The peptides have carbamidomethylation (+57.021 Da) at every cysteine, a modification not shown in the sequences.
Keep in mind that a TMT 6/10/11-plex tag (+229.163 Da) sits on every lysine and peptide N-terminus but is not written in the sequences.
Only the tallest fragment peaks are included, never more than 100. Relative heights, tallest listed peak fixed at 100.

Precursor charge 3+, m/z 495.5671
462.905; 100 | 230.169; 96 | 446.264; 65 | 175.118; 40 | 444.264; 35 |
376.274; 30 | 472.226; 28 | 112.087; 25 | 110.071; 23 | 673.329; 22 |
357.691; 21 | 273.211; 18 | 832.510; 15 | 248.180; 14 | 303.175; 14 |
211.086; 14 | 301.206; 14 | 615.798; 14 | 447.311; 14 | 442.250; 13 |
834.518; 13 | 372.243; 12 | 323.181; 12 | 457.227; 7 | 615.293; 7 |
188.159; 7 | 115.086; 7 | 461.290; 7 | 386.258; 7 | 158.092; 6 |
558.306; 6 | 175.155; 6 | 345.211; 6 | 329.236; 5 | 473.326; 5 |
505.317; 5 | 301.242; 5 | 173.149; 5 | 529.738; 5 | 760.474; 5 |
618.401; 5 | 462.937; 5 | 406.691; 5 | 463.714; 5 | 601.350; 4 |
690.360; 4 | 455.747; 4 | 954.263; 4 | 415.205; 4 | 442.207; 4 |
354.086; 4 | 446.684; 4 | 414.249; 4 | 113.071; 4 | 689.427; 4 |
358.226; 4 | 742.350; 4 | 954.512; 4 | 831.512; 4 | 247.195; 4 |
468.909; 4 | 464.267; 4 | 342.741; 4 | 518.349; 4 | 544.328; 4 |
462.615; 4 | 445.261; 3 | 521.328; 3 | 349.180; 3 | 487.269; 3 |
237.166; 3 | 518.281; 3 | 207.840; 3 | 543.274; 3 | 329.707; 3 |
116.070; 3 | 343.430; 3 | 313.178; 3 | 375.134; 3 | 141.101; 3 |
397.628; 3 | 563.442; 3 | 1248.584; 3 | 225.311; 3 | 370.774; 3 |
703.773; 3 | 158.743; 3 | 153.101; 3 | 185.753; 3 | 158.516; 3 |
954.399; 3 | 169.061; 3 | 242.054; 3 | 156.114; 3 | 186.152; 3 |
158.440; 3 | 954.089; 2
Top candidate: VDNDS[Phospho]WRQR
Estimated confidence: very strong, 99%
Modifications: phosphorylation on S5
Formula: C56[13C]4H95N19[15N]O22P
Precursor mass error: +1.5 ppm
Explained intensity: 47%
Backbone bonds with an ion: 7 of 8
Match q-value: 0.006
Source protein: PAS domain-containing protein (CHLRE_10g429750v5, A0A2K3D9S2)
Residues: 1339-1347
Protein's organism: Chlamydomonas reinhardtii
Observed mass: 1483.679 Da
Order taken from the database: W6-R7
Fragment assignments: 112.087 is imm(R-NH3) | 158.092 is y1-NH3 | 175.118 is y1 | 230.169 is whole tag | 301.242 is a1 | 303.175 is y2 | 323.181 is y4++ | 329.236 is b1 | 357.691 is y5-H3PO4++ | 415.205 is y6-H3PO4++ | 442.250 is y3-NH3 | 444.264 is b2 | 462.905 is precursor-H3PO4+++ | 472.226 is y7-H3PO4++ | 529.738 is y8-H3PO4++ | 558.306 is b3 | 673.329 is b4 | 742.350 is b5-H3PO4

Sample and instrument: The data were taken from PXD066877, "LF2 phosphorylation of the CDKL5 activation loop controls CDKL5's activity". Sample source (organism): Chlamydomonas reinhardtii. Recorded for this sample: method: TMT 6-plex, Q Exactive Plus. Peptides were produced with trypsin as the protease. The fragments were produced by HCD.